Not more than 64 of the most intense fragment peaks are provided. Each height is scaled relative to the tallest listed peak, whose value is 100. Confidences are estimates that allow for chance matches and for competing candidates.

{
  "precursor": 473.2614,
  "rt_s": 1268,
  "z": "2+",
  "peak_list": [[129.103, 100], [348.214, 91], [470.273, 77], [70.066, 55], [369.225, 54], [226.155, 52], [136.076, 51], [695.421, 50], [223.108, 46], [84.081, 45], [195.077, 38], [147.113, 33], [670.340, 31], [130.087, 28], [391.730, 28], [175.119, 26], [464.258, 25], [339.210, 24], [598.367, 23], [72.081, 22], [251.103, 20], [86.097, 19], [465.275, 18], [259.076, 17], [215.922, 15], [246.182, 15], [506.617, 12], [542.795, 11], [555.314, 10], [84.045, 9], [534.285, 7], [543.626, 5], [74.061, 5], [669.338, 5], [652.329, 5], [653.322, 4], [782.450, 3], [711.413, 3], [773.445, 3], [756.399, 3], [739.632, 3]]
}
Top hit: YSPKTPPR
Certainty: 0.99
Close rivals: nothing close
Modifications: none | Formula: C43H68N12O12 | Share of listed intensity explained: 62% | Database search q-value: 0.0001 | Protein: E3 SUMO-protein ligase RanBP2 (Ranbp2, Q9ERU9) | Measured neutral mass: 944.508 Da | Order not shown by the fragments: none
Fragment annotation:
70.066 → P immonium
74.061 → T immonium
84.081 → K-NH3 immonium
136.076 → Y immonium
175.119 → y1
223.108 → a2
226.155 → int PK
251.103 → b2
339.210 → y6-H2O++
348.214 → y6++
369.225 → y3
391.730 → y7++
464.258 → p-H2O++
470.273 → y4
598.367 → y5
695.421 → y6
782.450 → y7

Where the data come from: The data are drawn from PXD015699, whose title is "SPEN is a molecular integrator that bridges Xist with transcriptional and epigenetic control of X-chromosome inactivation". The biological source of the sample is Mus musculus. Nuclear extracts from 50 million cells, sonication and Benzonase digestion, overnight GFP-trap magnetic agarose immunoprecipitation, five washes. Sample conditions: material: nuclear extract; extract: GFP-trap immunoprecipitate. The sample was digested using trypsin. Spectra were recorded on Q Exactive HF-X using HCD fragmentation.